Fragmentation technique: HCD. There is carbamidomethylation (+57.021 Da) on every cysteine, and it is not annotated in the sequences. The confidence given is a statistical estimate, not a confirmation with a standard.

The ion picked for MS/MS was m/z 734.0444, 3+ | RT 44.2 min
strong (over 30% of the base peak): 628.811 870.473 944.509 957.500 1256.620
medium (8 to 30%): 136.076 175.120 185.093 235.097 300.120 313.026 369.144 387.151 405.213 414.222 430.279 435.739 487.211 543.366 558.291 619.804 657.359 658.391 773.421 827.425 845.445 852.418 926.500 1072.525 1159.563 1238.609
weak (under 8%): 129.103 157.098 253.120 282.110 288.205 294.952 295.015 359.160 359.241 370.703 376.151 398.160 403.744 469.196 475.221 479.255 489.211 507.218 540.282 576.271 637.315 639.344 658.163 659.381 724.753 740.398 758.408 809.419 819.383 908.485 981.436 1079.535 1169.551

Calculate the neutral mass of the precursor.
2199.111 Da [(m/z − 1.00728) × 3].

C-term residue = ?
Arginine, symbol R.

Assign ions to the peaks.
175.120: y1; 288.205: y2; 359.241: y3; 430.279: y4; 543.366: y5; 658.391: y6; 773.421: y7; 870.473: y8; 435.739: y8++; 957.500: y9; 479.255: y9++; 1072.525: y10; 1159.563: y11; 1256.620: y12; 628.811: y12++; 558.291: b6; 657.359: b7; 758.408: b8; 845.445: b9; 944.509: b10; 1238.609: y12-H2O; 619.804: y12-H2O++; 540.282: b6-H2O; 639.344: b7-H2O; 740.398: b8-H2O; 370.703: b8-H2O++; 827.425: b9-H2O; 414.222: b9-H2O++; 926.500: b10-H2O; 129.103: int(GV-CO); 157.098: int(GV); 185.093: int(PS); 282.110: int(PSD-H2O); 300.120: int(PSD); 387.151: int(PSDS)

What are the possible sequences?
DKGTGVVTSVPSDSPDDIAALR 99%

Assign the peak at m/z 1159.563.
The signal at m/z 1159.563 corresponds to y11, namely the last 11 residues (SDSPDDIAALR), charge 1+.

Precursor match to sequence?
Expected m/z 734.0412; deviation +4.3 ppm.

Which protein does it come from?
Leucine--tRNA ligase, cytoplasmic (LARS1, Q9P2J5), residues 383 to 404.

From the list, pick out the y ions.
y1, y2, y3, y4, y5, y6, y7, y8, y9, y10, y11 and y12.